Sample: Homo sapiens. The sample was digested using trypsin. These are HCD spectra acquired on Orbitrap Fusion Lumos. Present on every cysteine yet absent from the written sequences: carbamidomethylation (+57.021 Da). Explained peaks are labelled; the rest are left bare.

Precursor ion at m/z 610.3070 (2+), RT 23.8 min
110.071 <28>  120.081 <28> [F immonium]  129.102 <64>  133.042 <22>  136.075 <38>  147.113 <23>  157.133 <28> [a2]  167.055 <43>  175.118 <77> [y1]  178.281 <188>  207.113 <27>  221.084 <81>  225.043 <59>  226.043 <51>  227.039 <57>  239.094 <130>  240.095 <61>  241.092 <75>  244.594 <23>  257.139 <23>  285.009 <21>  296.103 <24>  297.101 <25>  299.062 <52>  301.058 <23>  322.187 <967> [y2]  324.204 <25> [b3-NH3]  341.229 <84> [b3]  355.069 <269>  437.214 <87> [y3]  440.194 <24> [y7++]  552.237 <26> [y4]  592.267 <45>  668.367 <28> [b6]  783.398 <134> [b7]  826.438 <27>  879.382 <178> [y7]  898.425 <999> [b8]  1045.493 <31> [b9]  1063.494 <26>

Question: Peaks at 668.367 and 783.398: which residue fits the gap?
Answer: Peak-to-peak difference 115.031; matches aspartate (D), residue mass 115.027.

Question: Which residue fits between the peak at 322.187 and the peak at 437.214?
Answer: Observed 115.027, residue mass 115.027, matched to aspartate (D).

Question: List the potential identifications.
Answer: LARPTEDDFR, probability 0.99

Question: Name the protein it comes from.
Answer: Ankyrin repeat and IBR domain-containing protein 1 (ANKIB1, Q9P2G1), residues 103 to 112.

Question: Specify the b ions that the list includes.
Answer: b3, b6, b7, b8 and b9.